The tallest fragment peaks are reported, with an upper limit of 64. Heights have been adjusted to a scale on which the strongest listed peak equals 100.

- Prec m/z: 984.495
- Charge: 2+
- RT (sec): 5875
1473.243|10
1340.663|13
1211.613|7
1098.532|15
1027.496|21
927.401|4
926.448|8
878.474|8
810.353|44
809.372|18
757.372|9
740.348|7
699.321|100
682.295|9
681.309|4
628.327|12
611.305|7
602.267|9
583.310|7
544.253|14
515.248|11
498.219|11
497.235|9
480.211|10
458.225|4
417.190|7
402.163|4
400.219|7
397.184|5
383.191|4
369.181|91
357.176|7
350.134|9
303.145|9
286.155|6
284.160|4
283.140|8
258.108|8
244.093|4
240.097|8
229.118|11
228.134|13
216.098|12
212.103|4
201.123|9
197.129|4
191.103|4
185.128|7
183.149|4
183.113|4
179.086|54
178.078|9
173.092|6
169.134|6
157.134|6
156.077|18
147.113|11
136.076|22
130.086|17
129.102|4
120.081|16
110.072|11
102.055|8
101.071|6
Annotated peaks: 156.08 y1 +H, 303.15 y2 +F, 417.19 y3 +N, 602.27 y5 +GQ, 699.32 y6 +P, 926.45 y8 +VQ, 1027.50 y9 +T, 1098.53 y10 +A, 1211.61 y11 +L, 1340.66 y12 +E, 228.13 b2 +LN, 400.22 b4 +AT, 515.25 b5 +N[Deamidated], 628.33 b6 +I, 757.37 b7 +E, 682.30 y6-NH3, 810.35 y7-NH3, 383.19 b4-NH3, 497.24 b5-H2O, 498.22 b5-NH3, 611.31 b6-NH3, 740.35 b7-NH3, 157.13 internal LA-CO, 173.09 internal AT, 183.11 internal TV-H2O, 185.13 internal LA, 201.12 internal TV, 229.12 internal N[Deamidated]I, 283.14 internal QPG, 397.18 internal PGQN, 402.16 internal NATN[Deamidated], 544.25 internal PGQNF, 101.07 immonium Q, 102.06 immonium E, 110.07 immonium H, 120.08 immonium F
Peptide call: LNATN[Deamidated]IELATVQPGQNFH - 75% or LN[Deamidated]ATNIELATVQPGQNFH - 20%
The doubt is over which residue is modified.
Organism: Homo sapiens; Observed mass: 1966.975 Da

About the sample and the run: The sample under study is from Homo sapiens. Sample conditions: strain: SH-SY5Y; material: cells; genotype: tetracycline-inducible TrkA expression, induced; treatment: NGF, unstimulated control (SILAC mix); method: Q Exactive, triple SILAC labelling; extract: whole proteome, fractionated; silac time points: 0, 24, 48 h; fraction: F9. MS2 fragmentation method: HCD.